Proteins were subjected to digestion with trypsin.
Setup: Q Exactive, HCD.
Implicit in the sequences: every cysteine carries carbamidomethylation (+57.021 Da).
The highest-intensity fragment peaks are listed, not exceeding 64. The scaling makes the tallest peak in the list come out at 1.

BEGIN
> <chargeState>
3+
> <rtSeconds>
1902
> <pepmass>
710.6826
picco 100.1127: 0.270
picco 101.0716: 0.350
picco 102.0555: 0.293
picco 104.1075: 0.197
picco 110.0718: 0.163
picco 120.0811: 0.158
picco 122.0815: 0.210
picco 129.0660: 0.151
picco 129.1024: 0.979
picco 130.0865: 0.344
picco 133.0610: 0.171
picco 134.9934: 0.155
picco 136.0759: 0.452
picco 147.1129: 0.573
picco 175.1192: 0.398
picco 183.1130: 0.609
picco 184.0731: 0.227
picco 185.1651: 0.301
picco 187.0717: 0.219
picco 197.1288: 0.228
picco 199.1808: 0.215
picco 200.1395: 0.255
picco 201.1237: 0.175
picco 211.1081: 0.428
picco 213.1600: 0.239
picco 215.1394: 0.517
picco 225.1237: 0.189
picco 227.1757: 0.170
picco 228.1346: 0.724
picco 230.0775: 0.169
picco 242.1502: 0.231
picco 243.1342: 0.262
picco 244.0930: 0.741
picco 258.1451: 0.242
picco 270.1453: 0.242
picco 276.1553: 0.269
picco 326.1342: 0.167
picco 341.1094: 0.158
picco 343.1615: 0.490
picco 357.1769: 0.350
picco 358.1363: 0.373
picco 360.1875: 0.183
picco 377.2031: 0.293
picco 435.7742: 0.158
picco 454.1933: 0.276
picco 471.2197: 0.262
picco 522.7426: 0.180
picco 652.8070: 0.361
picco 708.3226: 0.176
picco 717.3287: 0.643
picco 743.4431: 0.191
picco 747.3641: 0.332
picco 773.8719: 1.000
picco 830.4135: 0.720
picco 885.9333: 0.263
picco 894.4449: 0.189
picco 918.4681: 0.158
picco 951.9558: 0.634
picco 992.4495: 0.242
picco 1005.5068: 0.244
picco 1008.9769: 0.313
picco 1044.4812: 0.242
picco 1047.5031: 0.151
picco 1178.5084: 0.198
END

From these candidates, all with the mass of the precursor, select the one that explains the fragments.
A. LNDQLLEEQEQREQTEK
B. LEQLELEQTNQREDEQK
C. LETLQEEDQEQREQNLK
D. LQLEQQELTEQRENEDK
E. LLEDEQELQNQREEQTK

Answer: A
For the b and y ions, the match counts are 15 for A, 4 for B, 4 for C, 4 for D and 6 for E.

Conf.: confident, 99%
Identified fragments:
773.8719  y12++
129.1024  y1-H2O
244.0930  int DQ
228.1346  b2
830.4135  y13++
717.3287  y11++
951.9558  y15++
147.1129  y1
215.1394  int LE-CO
343.1615  b3
211.1081  b2-NH3
358.1363  int NDQ
652.8070  y10++
101.0716  Q immonium
357.1769  int DQL
130.0865  y1-NH3
1008.9769  y16++
102.0555  E immonium
377.2031  y3
454.1933  b4-NH3
276.1553  y2
885.9333  y14-NH3++
243.1342  int LE
471.2197  b4
200.1395  a2
258.1451  y2-H2O
242.1502  int QL
199.1808  int LL-CO
225.1237  int LE-H2O
894.4449  y14++
708.3226  y11-H2O++
227.1757  int LL
230.0775  int ND
326.1342  b3-NH3
918.4681  y7
1047.5031  y8